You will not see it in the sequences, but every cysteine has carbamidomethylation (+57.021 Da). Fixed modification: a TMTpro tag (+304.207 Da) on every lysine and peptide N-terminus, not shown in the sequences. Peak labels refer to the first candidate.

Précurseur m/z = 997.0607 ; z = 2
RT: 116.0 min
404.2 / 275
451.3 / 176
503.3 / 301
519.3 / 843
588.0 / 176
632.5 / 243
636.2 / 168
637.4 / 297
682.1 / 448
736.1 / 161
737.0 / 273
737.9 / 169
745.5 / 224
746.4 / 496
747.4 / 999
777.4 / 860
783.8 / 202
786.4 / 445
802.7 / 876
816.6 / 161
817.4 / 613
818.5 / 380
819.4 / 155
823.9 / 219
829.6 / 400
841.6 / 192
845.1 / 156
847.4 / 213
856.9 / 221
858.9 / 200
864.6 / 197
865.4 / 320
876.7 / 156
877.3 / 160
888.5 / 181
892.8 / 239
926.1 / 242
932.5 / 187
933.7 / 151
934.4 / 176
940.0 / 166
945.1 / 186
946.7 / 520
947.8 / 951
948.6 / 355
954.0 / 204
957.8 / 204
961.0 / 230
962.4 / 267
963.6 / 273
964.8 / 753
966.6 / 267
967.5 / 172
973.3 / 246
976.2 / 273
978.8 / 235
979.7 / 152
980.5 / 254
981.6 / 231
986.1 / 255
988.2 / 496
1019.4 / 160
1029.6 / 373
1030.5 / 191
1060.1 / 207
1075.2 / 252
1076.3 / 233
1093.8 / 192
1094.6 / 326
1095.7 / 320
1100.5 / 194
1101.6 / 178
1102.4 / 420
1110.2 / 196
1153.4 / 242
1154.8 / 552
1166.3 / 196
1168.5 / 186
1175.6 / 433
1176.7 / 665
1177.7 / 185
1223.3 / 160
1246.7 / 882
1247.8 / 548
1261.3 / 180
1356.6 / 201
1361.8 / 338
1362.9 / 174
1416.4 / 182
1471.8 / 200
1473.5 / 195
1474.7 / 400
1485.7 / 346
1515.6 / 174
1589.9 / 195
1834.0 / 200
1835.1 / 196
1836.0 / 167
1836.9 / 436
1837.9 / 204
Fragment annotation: y1+ +K = 451.3; y3+ +Q[Deamidated]G = 637.4; y5+ +EV = 865.4; y6+ +V = 964.8; y8+ +PD = 1176.7; y10+ +NA = 1361.8; y11+ +I = 1474.7; y12+ +D = 1589.9; b1+ +V = 404.2; b2+ +D = 519.3; b3+ +I = 632.5; b4+ +N = 746.4; b5+ +A = 817.4; b7+ +PD = 1029.6; b10+ +VEV = 1356.6; b11+ +Q[Deamidated] = 1485.7; prec-H2O++ = 988.2; b5+ isotope = 818.5; b7+ isotope = 1030.5; y8+ isotope = 1177.7; y10+ isotope = 1362.9
ID: VDINAPDVEVQ[Deamidated]GK
Estimated confidence: 0.98
Other contenders: nothing close
Mods: deamidation on Q11; Molecular formula: C75[13C]14H147N17[15N]4O29; Monoisotopic mass: 1992.1025 Da; Mass error: +2.2 ppm; Share of listed intensity explained: 26%; Cleavages seen: 10 of 12; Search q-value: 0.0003; Source protein: Neuroblast differentiation-associated protein AHNAK (AHNAK, Q09666); Position in protein: 3385-3397

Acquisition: Species of origin: Homo sapiens. The proteins had been digested by trypsin. For these measurements the instrument was Orbitrap Fusion and fragmentation was done by CID. Fragment m/z values are accurate only to about 0.5.